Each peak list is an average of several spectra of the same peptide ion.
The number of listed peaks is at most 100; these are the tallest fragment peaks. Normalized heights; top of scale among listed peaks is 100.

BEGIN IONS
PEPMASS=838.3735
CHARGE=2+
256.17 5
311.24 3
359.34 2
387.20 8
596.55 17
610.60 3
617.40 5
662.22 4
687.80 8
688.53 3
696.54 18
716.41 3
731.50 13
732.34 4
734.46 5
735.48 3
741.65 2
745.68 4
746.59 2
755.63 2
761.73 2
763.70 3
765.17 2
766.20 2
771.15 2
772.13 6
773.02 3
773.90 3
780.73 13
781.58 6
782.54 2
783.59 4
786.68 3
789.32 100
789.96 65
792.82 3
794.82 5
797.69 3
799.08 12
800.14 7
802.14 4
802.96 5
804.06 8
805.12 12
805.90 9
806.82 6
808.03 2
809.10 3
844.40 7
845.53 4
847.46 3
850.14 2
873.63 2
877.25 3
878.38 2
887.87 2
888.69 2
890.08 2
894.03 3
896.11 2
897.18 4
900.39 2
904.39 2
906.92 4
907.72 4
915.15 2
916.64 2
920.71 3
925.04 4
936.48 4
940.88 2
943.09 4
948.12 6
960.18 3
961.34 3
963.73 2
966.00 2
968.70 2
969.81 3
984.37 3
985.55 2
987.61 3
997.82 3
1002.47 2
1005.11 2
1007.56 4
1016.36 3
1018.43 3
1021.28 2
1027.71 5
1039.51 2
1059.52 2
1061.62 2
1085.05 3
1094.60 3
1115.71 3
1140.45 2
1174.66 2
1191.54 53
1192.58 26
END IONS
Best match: SVS[+79.9663]MPSYLNNNLEK
Conf.: 80%
Lower-ranked matches: S[+79.9663]VSMPSYLNNNLEK - 20%
The fragments leave the site open.
Peak assignments for the leading candidate:
789.32	prec-H3PO4^2
1191.54	y(10)
1192.58	y(10) M+1
696.54	y(12)-H3PO4^2
596.55	y(10)^2
731.50	y(6)
387.20	b(4)-H3PO4
844.40	y(7)
256.17	b(3)-H3PO4
734.46	b(7)-H3PO4
617.40	y(5)
1007.56	y(8)
732.34	y(6) M+1
845.53	y(7) M+1
847.46	b(8)-H3PO4
961.34	b(9)-H3PO4
1094.60	y(9)
1059.52	b(9)

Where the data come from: The biological material was derived from Plasmodium falciparum. Fragment ions were generated by CID. Fragment tolerance: 0.5 m/z.